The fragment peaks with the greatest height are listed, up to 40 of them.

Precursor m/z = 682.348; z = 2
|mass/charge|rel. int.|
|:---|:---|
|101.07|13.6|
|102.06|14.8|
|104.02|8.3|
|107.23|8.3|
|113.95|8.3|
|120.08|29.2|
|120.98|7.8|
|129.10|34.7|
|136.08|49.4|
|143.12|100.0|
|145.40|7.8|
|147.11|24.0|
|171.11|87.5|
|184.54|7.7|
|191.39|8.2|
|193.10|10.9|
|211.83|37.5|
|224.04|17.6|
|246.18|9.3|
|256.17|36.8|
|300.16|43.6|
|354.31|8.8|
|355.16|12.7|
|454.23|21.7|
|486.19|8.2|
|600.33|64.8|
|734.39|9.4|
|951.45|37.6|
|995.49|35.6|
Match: AVELGYMPQEVK
Conf.: near certain, 99%
Modified residues: none
Theoretical neutral mass: 1362.6853 Da
Explained intensity: 67%
Bond coverage: 6 of 11
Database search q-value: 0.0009
From protein: Putative NAD(P)H nitroreductase YdgI (ydgI, P96707)
Fragment ions:
101.07: immonium Q
102.06: immonium E
129.10: y1-18
136.08: immonium Y
143.12: a2
147.11: y1
171.11: b2
246.18: y2
300.16: b3
355.16: internal PQE
454.23: internal PQEV
600.33: y5
951.45: y8

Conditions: Biological source: Bacillus subtilis subsp. subtilis str. 168. Sample conditions: strain: 168. The protease used was trypsin. Data acquired on Q Exactive.